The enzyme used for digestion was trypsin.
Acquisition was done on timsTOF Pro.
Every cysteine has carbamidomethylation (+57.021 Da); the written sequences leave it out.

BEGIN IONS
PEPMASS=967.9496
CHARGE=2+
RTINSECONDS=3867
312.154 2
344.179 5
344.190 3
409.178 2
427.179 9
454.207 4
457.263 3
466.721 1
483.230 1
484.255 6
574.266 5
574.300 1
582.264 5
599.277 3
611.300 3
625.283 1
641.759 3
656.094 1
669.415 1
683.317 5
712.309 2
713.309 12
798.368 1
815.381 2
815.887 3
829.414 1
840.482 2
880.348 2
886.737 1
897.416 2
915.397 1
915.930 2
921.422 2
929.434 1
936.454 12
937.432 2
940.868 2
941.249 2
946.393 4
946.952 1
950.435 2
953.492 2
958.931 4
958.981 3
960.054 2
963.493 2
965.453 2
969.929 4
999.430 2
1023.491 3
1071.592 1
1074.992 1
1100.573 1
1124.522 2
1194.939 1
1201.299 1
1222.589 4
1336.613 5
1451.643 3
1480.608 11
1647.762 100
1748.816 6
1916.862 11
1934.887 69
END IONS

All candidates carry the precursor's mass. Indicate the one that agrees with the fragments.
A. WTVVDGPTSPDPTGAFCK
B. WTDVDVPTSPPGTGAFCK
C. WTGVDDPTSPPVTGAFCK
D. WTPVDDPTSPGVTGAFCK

Select D (WTPVDDPTSPGVTGAFCK).

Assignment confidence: 99%
Fragment annotation: 312.154 (internal-PVD), 427.179 (internal-PVDD), 454.207 (y_3), 484.255 (b_4), 582.264 (y_5), 599.277 (b_5), 611.300 (y_12++), 625.283 (internal-PVDDPT), 683.317 (y_6), 815.381 (y_16-H2O++), 815.887 (y_16-NH3++), 936.454 (y_9), 958.931 (p-H2O++), 999.430 (b_9), 1023.491 (y_10), 1124.522 (y_11), 1336.613 (y_13), 1451.643 (y_14), 1647.762 (y_16), 1748.816 (y_17), 1934.887 (p)